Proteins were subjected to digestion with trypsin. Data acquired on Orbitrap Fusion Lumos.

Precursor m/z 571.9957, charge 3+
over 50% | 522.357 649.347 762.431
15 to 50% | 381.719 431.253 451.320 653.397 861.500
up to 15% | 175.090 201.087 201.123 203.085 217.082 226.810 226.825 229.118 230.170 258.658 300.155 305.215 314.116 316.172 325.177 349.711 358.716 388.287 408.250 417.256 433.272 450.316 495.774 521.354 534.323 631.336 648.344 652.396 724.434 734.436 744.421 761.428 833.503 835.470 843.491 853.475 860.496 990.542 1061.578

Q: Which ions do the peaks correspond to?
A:
* 451.320 = y1
* 522.357 = y2
* 653.397 = y3
* 724.434 = y4
* 853.475 = y5
* 433.272 = b1
* 534.323 = b2
* 649.347 = b3
* 762.431 = b4
* 861.500 = b5
* 990.542 = b6
* 1061.578 = b7
* 835.470 = y5-H2O
* 631.336 = b3-H2O
* 744.421 = b4-H2O
* 843.491 = b5-H2O
* 734.436 = a4
* 833.503 = a5
* 175.090 = internal-AM-CO
* 201.087 = internal-EA
* 201.123 = internal-DL-CO
* 203.085 = internal-AM
* 217.082 = internal-TD
* 229.118 = internal-DL
* 300.155 = internal-VEA
* 305.215 = tag ion

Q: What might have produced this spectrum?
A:
* [TMTpro]-QTDLVEAMAK[TMTpro]: 0.99

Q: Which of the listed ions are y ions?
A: y1, y2, y3, y4 and y5.